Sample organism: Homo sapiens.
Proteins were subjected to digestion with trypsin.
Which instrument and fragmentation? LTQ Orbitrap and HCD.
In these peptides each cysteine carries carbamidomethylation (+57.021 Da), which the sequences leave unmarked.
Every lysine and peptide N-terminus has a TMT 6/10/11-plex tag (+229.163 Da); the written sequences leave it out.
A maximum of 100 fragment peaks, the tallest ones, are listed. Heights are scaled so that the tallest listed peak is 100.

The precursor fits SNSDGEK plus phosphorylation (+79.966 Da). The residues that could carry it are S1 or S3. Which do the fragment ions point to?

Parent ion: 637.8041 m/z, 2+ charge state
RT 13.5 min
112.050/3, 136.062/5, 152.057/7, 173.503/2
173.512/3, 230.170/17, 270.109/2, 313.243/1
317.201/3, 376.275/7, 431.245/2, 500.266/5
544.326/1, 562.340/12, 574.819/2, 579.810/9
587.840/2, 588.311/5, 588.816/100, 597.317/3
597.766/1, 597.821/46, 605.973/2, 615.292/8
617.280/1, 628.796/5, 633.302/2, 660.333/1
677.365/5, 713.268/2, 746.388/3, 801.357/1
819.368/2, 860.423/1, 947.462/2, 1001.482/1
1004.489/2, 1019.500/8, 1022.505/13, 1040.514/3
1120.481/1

Evidence: b1 at 317.201 and b2 at 431.245. Fits S3. Does not fit S1. The modification is located at S3, i.e. SNS(ph)DGEK.

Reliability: 0.99
Fragment annotation:
y1	376.28
y3	562.34
y4	677.37
b1	317.20
b2	431.25
b4	713.27
y3-H2O	544.33
y4-NH3	660.33
y5-H3PO4	746.39
y6-H3PO4	860.42
b3-H3PO4	500.27
b4-H3PO4	615.29
b6-H3PO4	801.36
precursor-H3PO4++	588.82
precursor-H2O++	628.80
whole tag	230.17